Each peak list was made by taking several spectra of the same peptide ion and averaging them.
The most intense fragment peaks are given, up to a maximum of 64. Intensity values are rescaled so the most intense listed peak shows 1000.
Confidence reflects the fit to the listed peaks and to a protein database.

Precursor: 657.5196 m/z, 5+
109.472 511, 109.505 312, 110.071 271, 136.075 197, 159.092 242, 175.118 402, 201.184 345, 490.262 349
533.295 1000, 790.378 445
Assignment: (itraq8)-GGNPDSNTLISDTTTVIC(cam)LDDYHSLDR, probability 60%
Interpreted peaks: 110.07 (Imm-H), 136.08 (Imm-Y), 175.12 (y1), 490.26 (y4), 533.30 (b3), 790.38 (y6)

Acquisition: Source organism: Arabidopsis thaliana. Fragmented using HCD.